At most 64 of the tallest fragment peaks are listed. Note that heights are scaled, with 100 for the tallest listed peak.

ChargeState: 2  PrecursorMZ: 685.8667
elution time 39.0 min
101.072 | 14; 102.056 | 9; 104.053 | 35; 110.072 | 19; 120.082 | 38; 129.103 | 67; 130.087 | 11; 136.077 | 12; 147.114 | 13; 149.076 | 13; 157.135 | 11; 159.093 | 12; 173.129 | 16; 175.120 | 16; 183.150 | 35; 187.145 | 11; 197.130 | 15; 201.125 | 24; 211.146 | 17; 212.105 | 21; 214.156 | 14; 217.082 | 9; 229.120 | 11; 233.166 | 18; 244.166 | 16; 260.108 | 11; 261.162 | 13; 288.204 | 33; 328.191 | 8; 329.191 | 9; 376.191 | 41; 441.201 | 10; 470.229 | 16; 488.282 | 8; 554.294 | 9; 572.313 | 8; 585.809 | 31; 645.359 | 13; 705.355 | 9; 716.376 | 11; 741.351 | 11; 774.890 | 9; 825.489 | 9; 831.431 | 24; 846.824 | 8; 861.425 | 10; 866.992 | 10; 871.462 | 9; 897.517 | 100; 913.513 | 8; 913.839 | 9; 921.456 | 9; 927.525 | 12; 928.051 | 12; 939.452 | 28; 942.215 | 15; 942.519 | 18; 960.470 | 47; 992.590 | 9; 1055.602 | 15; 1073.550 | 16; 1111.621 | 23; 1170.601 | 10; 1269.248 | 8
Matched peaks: 175.120 y1 +R, 288.204 y2 +I, 645.359 y5 +IED, 831.431 y7 +DA, 960.470 y8 +E, 1073.550 y9 +I, 1170.601 y10 +P, 585.809 y10^2, 201.125 b2 +LS, 173.129 a2, 102.056 immonium E
Potential peptides: {"LSPIEDAIEDIR": "99%"}
Mods: none
Calculated monoisotopic mass: 1369.7089 Da
Error: +7.2 ppm
Backbone bonds with an ion: 7 of 11
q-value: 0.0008
Protein match: Riboflavin biosynthesis protein RibBA (ribBA, A0A4P6HU99)
Protein positions: 3-14
Order not shown by the fragments: L1-S2, D6-A7, I8-D10
Probable second peptide in the scan: FLDVPAVAELAAR (2+, m/z 686.39): 261.162 b2, 376.191 b3, 572.313 b5, 897.517 y9, 1111.621 y11

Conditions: Sample details: material: cells; genotype: wild type; treatment: electron donor: methanol; dose: 20 mM; medium: sulfate basal medium with cobalt and vitamin B12; time: mid-exponential phase. Peptides were generated by digestion with trypsin. Spectra were recorded on Orbitrap Exploris 480 using HCD fragmentation.